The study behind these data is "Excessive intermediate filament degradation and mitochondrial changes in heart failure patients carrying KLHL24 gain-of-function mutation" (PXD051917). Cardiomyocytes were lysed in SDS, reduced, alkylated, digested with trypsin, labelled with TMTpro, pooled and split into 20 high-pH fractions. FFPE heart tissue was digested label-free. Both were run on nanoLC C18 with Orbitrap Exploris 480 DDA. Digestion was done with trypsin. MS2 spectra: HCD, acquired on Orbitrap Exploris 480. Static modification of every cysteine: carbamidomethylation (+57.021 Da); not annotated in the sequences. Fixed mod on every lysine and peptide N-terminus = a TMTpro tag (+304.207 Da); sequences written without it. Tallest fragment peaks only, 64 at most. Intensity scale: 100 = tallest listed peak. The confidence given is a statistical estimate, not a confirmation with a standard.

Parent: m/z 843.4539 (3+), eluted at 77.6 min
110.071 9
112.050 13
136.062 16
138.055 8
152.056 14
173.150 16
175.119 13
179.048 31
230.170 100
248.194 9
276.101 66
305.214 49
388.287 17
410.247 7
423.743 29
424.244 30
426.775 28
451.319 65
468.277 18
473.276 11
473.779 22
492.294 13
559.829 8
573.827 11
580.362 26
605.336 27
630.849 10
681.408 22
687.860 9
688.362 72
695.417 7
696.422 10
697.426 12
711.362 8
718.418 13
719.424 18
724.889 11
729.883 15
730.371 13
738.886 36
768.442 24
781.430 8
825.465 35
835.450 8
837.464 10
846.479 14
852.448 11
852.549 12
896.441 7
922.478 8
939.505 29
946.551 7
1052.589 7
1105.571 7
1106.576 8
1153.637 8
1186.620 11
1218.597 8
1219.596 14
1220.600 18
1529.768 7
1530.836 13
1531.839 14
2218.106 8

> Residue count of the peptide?
Length: 14 residues.

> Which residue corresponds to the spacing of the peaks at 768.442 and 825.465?
Spacing 57.023 -> glycine (G), residue mass 57.021.

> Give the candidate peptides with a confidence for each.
{"KDMYNDTLNGSTEK": "99%"}

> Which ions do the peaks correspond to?
688.362 -> b6²⁺; 451.319 -> y1; 305.214 -> tag ion; 738.886 -> b7²⁺; 825.465 -> y5; 939.505 -> y6; 426.775 -> b2²⁺; 580.362 -> y2; 768.442 -> y4; 681.408 -> y3; 729.883 -> b7-H2O²⁺; 492.294 -> b3²⁺; 730.371 -> b7-NH3²⁺; 852.549 -> b2; 852.448 -> b9²⁺; 573.827 -> b4²⁺; 630.849 -> b5²⁺; 922.478 -> y6-NH3; 1153.637 -> y8; 1052.589 -> y7

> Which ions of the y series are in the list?
y1, y2, y3, y4, y5, y6, y7 and y8.